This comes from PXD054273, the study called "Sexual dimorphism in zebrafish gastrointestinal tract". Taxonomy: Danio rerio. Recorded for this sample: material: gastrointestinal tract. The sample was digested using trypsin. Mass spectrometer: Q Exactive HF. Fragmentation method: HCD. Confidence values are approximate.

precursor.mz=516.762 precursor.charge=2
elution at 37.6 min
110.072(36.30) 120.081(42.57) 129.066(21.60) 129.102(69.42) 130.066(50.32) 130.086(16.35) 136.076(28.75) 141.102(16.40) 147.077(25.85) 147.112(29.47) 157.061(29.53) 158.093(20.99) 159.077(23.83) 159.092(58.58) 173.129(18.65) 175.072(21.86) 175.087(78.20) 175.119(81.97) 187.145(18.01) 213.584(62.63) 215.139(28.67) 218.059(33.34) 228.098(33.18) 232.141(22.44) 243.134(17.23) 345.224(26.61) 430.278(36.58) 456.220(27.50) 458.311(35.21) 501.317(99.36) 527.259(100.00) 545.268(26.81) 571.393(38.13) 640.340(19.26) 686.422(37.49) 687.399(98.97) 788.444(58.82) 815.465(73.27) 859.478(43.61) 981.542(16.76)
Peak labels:
mz,ion
175.119,y1 +R
232.141,y2 +G
345.224,y3 +L
458.311,y4 +L
571.393,y5 +I
686.422,y6 +D
815.465,y7 +E
218.059,b2 +GC(cam)
158.093,y1-NH3
Potential peptides:
1. GC(cam)EDILLGR (0.99)
Formula: C42H73N13O15S
Calculated mass: 1031.5070 Da
From protein: adenosylhomocysteinase (ahcy, Q803T5)
Protein's organism: Danio rerio
Precursor neutral mass: 1031.509 Da
Stretches of unproven order: G1-C2